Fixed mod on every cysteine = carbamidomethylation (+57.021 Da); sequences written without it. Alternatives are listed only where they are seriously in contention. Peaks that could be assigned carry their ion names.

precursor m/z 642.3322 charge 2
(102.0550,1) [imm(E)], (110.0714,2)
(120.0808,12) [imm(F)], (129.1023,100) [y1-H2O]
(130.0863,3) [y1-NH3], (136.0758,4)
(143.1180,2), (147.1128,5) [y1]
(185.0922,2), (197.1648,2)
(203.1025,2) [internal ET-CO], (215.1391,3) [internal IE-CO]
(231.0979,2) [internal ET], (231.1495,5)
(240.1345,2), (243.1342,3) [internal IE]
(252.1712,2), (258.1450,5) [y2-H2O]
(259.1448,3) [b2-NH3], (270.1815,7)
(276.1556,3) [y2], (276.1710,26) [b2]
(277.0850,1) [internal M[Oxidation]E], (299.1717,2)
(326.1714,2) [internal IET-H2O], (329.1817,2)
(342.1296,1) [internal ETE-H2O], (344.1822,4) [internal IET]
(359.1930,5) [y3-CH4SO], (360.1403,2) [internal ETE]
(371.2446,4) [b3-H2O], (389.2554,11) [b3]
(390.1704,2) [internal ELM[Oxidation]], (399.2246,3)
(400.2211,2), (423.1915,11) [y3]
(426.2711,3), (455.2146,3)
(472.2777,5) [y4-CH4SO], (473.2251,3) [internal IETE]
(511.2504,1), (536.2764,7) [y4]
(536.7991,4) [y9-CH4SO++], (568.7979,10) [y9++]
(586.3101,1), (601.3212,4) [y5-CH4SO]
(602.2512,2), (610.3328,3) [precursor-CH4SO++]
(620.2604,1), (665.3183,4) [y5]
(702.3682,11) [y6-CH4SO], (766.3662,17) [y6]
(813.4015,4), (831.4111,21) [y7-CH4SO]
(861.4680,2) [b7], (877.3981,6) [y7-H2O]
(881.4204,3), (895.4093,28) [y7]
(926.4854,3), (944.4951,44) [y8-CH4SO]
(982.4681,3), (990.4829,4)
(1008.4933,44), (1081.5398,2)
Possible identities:
1. FKIETELM[Oxidation]EK (prob. 99%)
Monoisotopic mass: 1282.6479 Da
Precursor neutral mass: 1282.650 Da
Residues the ladder does not order: none

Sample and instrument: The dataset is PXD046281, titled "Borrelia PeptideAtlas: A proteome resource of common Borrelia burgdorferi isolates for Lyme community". The sample under study is from Borreliella burgdorferi. Recorded for this sample: run type: fraction series; strain: B31-5A4; extract: total proteome, high pH reversed-phase fractionation; fraction: fraction 13.